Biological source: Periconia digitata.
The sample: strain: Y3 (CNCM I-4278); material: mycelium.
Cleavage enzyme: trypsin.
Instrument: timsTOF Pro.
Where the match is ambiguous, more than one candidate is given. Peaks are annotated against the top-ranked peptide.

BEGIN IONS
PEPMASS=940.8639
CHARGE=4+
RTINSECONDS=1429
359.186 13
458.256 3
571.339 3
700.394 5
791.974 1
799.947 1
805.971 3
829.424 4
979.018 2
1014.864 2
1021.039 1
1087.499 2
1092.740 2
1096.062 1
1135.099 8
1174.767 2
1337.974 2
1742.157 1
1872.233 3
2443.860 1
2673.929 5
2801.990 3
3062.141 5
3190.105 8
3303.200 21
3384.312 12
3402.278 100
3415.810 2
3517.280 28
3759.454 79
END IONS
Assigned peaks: 359.186 [y3 +DPK] | 458.256 [y4 +V] | 571.339 [y5 +L] | 700.394 [y6 +E] | 829.424 [y7 +E] | 1087.499 [y9 +EE] | 1014.864 [b19++] | 805.971 [b22+++ +EEE] | 2673.929 [b24 +EE] | 1021.039 [b27+++ +EEE] | 3190.105 [b28 +E] | 3303.200 [b29 +L] | 3402.278 [b30 +V] | 3517.280 [b31 +D] | 3384.312 [b30-H2O]
Best hit: SEEDSGEQGHKPSDDGDEEEEEEEEEEELVDPK - 0.90
Chemical formula: C149H222N38O76
Monoisotopic mass: 3759.4675 Da
Backbone bonds with an ion: 9 of 32
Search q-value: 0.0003
Protein match: Cytochrome b-c1 complex subunit 6, mitochondrial (PDIGIT_LOCUS3553, A0A9W4U6W7)
Species: Periconia digitata
Precursor neutral mass: 3759.426 Da